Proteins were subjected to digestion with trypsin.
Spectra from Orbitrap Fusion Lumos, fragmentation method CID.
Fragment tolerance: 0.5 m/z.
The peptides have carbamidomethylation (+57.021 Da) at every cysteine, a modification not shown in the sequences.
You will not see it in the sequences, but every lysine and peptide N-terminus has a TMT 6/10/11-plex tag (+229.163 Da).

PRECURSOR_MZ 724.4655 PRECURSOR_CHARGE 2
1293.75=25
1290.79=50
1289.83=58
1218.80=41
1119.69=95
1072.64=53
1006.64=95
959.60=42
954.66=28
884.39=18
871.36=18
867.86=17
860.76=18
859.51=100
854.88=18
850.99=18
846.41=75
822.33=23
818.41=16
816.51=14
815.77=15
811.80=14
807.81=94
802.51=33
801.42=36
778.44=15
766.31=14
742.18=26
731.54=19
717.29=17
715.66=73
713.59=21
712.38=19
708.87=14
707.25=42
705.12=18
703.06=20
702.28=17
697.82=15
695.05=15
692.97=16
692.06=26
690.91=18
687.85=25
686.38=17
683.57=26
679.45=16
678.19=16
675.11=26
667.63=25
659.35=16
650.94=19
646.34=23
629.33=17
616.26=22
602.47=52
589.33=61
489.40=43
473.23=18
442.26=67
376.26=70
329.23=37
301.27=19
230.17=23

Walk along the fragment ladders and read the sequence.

The precursor m/z of 724.4655 at charge 2+ translates to a neutral mass of 1446.916 Da.

In the y series, reading runs from the C-terminus and begins at water plus a proton (19.018):
y1 376.26: +357.24 = K(+229.16)
y2 489.40: +113.14 = L/I
y3 602.47: +113.07 = L/I
y4 731.54: +129.07 = E
y5 802.51: +70.97 = A
y6 859.51: +57.00 = G
y7 1006.64: +147.13 = F
y8 1119.69: +113.05 = L/I
Step from the last y ion to MH+: 328.23 = V with the terminal +229.16

b series from the N-terminal end, starting value H+ (1.007):
b1 329.23: +328.22 = V with the terminal +229.16
b2 442.26: +113.03 = L/I
b3 589.33: +147.07 = F
b4 646.34: +57.01 = G
b5 717.29: +70.95 = A
b6 846.41: +129.12 = E
b7 959.60: +113.19 = L/I
b8 1072.64: +113.04 = L/I
End of the b ladder to MH+ - H2O: 357.27 = K(+229.16)

The spectrum matches VLFGAEILK, whose calculated mass is 1446.922 Da. The ladders do not distinguish L from I.

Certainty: firm, 99%
Peak assignments: a(1) (301.27) | b(1) (329.23) | y(1) (376.26) | b(2) (442.26) | y(2) (489.40) | b(3) (589.33) | y(3) (602.47) | b(4) (646.34) | precursor-H2O 2+ (715.66) | b(5) (717.29) | y(4) (731.54) | y(5) (802.51) | b(6) (846.41) | y(6) (859.51) | b(7) (959.60) | y(7) (1006.64) | b(8) (1072.64) | y(8) (1119.69)